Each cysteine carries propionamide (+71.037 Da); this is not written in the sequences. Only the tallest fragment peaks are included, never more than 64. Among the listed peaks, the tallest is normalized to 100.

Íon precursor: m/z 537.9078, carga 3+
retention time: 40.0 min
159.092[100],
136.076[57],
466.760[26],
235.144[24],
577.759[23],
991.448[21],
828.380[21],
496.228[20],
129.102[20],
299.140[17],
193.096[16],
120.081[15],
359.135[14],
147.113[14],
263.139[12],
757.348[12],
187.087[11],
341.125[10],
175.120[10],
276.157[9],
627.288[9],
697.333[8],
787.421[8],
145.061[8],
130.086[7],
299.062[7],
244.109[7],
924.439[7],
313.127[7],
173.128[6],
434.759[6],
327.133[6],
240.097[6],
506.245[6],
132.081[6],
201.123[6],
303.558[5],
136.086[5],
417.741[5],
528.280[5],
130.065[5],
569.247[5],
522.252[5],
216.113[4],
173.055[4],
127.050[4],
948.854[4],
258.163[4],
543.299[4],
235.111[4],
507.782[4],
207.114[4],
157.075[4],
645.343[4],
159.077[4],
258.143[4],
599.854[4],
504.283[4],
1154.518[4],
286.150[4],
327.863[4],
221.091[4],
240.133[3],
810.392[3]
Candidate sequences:
  DGWVYYANHTEEK	99%
Chemical formula: C73H98N18O24 | Mass error: +0.9 ppm | Backbone bonds with an ion: 9 of 12 | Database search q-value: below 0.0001 | Organism: Bos taurus | Neutral mass: 1610.702 Da | Residues whose order the peaks leave open: D1-G2, N8-H9, T10-E11
Fragment assignments: 129.10 is y1-18, 130.09 is y1-17, 136.08 is Imm-Y, 145.06 is a2, 147.11 is y1, 159.09 is Imm-W, 173.06 is b2, 216.11 is int(GW-28), 235.14 is int(VY-28), 244.11 is int(GW), 258.14 is y2-18, 263.14 is int(VY), 276.16 is y2, 299.14 is int(YY-28), 327.13 is int(YY), 341.13 is b3-18, 359.14 is b3, 496.23 is y8^2, 506.25 is y4, 569.25 is y9-17^2, 577.76 is y9^2, 627.29 is y10^2, 757.35 is y6, 828.38 is y7, 991.45 is y8, 1154.52 is y9

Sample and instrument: Sample: Bos taurus. The protein sample was treated with trypsin for digestion. Acquisition was done on Q Exactive HF.